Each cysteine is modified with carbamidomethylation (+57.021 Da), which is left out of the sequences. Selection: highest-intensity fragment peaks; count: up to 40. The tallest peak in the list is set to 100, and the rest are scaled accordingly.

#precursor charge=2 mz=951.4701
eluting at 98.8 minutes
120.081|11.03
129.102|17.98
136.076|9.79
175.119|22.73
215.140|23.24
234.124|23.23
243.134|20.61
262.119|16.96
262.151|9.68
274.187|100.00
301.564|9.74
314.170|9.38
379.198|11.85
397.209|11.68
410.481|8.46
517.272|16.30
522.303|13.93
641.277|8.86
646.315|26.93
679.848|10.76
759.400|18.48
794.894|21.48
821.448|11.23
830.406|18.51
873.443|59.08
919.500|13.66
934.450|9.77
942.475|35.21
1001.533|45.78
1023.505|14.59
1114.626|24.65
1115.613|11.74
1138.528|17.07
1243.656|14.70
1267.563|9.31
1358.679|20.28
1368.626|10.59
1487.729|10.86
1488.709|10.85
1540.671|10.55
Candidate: ELATEDELKNIEQDVR
Chance of being right: 0.90
Modified residues: none
Monoisotopic mass: 1900.9378 Da
Precursor mass error: -6.4 ppm
Matched intensity: 67%
Bonds covered: 13 of 15
Order taken from the database: E1-L2, Q13-D14
Assigned peaks: y1 175.119 | y2 274.187 | y4 517.272 | y5 646.315 | y6 759.400 | y7 873.443 | y8 1001.533 | y9 1114.626 | y10 1243.656 | y11 1358.679 | y11^2 679.848 | y12 1487.729 | y13^2 794.894 | y14^2 830.406 | b2 243.134 | b3 314.170 | b4-H2O 397.209 | b6-H2O 641.277 | a2 215.140 | precursor-H2O^2 942.475

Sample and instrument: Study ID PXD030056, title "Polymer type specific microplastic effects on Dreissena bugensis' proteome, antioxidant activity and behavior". The analysed material came from Dreissena rostriformis bugensis. Recorded for this sample: material: digestive gland. Peptides were produced with trypsin as the protease. Data acquired on Q Exactive HF-X.